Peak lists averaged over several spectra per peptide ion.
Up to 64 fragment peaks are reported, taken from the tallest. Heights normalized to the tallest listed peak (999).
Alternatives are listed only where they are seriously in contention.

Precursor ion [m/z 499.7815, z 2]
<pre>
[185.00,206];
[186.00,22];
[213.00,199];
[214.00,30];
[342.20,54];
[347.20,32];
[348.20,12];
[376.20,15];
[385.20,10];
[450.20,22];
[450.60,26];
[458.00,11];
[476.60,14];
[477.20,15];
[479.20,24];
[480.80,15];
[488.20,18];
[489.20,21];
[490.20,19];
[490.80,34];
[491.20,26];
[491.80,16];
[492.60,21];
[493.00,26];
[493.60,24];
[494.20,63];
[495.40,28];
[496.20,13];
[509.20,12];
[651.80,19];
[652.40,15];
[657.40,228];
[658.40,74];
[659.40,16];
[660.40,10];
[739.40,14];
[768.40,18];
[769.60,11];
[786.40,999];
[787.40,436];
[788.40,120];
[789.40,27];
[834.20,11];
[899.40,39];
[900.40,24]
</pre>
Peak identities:
m/z 786.40: y6
m/z 787.40: y6 isotope
m/z 657.40: y5
m/z 185.00: a2
m/z 213.00: b2
m/z 658.40: y5 isotope
m/z 494.20: y4
m/z 342.20: b3
m/z 899.40: y7
m/z 490.80: precursor-H2O++
m/z 347.20: y3
m/z 495.40: y4 isotope
m/z 900.40: y7 isotope
m/z 450.20: y7++
Putative peptide: VLEYFSLK
Estimated probability: 99%
Mods: none; Share of listed intensity explained: 79%; Cleavages seen: 5 of 7

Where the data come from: The sample originates from Danio rerio. Fragmentation used: CID. Fragment m/z values are accurate only to about 0.5.